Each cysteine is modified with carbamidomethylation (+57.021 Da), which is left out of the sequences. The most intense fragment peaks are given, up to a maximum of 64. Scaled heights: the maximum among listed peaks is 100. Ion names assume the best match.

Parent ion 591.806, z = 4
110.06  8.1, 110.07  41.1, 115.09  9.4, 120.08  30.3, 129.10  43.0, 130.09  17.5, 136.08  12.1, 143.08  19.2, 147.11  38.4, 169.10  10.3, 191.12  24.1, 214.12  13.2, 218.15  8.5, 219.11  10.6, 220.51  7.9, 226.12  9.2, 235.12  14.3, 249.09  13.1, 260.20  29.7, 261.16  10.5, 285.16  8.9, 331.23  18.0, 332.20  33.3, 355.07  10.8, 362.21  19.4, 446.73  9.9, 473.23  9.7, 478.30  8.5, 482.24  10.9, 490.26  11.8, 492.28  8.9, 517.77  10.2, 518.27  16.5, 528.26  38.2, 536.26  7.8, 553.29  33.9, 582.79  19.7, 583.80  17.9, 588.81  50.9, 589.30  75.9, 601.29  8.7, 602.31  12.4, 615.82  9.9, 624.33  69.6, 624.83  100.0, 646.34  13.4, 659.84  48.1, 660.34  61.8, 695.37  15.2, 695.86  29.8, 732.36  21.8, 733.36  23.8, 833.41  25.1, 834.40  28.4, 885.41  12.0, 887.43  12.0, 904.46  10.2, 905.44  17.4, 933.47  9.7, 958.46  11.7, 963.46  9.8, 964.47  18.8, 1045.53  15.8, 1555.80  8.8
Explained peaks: {"y1": 147.11, "y2": 218.15, "y4": 362.21, "y5": 490.26, "y7": 732.36, "y8": 833.41, "y9": 904.46, "b8^2": 446.73, "b9^2": 482.24, "b10^2": 517.77, "b11^2": 553.29, "b12^2": 588.81, "b13^2": 624.33, "b14^2": 659.84, "b15^2": 695.37, "y1-18": 129.10, "y1-17": 130.09, "y5-17": 473.23, "y6-17": 601.29, "y9-17": 887.43, "y10-17": 958.46, "b2-18": 226.12, "b13-17^2": 615.82, "int. AAA": 214.12, "int. AAAA": 285.16, "immonium H": 110.07, "b14^2 M+1": 660.34}
Match: DKLAQQHAAAAAAAAAATNQQGSAK
Estimated confidence: confident
Theoretical neutral mass: 2363.1942 Da
Share of listed intensity explained: 46%
Bond coverage: 15 of 24
Protein: F-box-like/WD repeat-containing protein TBL1XR1 (Tbl1xr1, Q8BHJ5)
Protein positions: 101-125
Measured neutral mass: 2363.195 Da
Order taken from the database: D1-A8, N19-Q20, G22-S23

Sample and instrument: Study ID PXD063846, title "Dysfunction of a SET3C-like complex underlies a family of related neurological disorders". The sample derives from Mus musculus. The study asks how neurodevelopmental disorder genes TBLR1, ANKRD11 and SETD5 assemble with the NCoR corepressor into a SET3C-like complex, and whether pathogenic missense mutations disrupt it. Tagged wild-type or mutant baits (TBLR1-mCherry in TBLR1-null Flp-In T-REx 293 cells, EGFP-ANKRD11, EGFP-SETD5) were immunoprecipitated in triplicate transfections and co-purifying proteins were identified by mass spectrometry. Sample details: strain: Flp-In T-REx 293; material: cells; genotype: TBLR1 knockout; treatment: bait: wild-type TBLR1-mCherry. The proteins had been digested by trypsin. Fragmentation was done with HCD.